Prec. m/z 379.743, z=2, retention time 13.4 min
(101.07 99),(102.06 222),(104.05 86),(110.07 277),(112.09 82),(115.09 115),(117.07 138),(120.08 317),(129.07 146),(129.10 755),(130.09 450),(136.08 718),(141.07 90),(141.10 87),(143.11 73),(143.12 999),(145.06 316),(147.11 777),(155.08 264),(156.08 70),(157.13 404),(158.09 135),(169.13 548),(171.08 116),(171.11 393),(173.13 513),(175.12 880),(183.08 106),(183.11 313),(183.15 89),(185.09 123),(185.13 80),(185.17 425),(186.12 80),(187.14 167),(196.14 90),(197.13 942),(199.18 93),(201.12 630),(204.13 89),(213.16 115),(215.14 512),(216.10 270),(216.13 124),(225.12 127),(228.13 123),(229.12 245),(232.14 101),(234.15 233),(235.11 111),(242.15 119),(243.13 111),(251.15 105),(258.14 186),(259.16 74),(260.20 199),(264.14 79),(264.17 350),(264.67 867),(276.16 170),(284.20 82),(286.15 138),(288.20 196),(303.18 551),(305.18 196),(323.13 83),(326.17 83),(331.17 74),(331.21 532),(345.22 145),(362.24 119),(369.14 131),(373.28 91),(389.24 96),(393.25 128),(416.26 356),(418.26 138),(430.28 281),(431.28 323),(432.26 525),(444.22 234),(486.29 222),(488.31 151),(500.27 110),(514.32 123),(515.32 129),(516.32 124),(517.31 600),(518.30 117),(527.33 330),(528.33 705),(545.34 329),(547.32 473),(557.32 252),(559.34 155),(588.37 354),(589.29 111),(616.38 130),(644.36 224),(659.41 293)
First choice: VAGLIASK
How sure: almost certain
Other candidates: n/a
PTMs: none
Molecular formula: C34H63N9O10
Theoretical neutral mass: 757.4698 Da
Matched intensity: 21%
Backbone bonds with an ion: 7 of 7
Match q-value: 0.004
Neutral mass: 757.471 Da
Order not fixed by the main ion series: none
Annotated peaks:
mz,ion
147.11,y1+
234.15,y2+
305.18,y3+
418.26,y4+
588.37,y6+
659.41,y7+
171.11,b2+
228.13,b3+
129.10,y1-H2O+
130.09,y1-NH3+
216.13,y2-H2O+
201.12,y4-NH3++
143.12,a2+

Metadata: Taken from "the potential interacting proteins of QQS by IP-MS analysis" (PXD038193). The sample derives from Arabidopsis thaliana. Experimental condition: material: anthers; time: flower stage 12-15; genotype: wild type; extract: anti-FLAG immunoprecipitation. The protein sample was treated with trypsin for digestion. Instrument: LTQ, HCD.